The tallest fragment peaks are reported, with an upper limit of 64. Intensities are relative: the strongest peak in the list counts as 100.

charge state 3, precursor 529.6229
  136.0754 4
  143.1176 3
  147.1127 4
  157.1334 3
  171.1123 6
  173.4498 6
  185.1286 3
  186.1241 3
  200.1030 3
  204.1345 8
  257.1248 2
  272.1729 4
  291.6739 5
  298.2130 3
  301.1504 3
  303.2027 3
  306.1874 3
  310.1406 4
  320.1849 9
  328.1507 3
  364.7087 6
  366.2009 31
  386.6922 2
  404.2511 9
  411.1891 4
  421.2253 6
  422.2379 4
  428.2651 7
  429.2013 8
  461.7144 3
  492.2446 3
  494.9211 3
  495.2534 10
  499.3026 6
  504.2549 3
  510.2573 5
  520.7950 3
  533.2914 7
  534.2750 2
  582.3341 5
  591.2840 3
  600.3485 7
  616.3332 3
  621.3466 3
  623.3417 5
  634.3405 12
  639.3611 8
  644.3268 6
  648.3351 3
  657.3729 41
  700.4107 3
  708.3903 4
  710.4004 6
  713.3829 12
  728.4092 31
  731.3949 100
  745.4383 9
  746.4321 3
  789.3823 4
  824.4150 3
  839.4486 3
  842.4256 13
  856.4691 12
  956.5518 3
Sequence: KWLATGAQPTETVGK
Posterior probability: 65%
Not ruled out: KWIATGAQPTETVGK 35%
Fragment annotation, assuming the first: 147.1127 (y1), 157.1334 (int(LA-CO)), 185.1286 (int(LA)), 186.1241 (y2-H2O), 200.1030 (int(AQ)), 204.1345 (y2), 257.1248 (int(GAQ)), 291.6739 (b5-H2O++), 301.1504 (int(ATGA)), 303.2027 (y3), 310.1406 (int(PTE-H2O)), 320.1849 (b6-H2O++), 328.1507 (int(PTE)), 364.7087 (b7++), 366.2009 (y7++), 404.2511 (y4), 421.2253 (y8-H2O++), 428.2651 (b3), 429.2013 (int(PTET)), 499.3026 (b4), 533.2914 (y5), 582.3341 (b5-H2O), 600.3485 (b5), 616.3332 (y6-H2O), 634.3405 (y6), 639.3611 (b6-H2O), 657.3729 (b6), 700.4107 (a7), 710.4004 (b7-H2O), 713.3829 (y7-H2O), 728.4092 (b7), 731.3949 (y7), 839.4486 (b8-NH3), 842.4256 (y8-NH3), 856.4691 (b8)

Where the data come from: Sample details: material: cell lysate; treatment: vehicle (DMSO); time: 4 h. The protease here was trypsin. The peptides were measured on Orbitrap Fusion.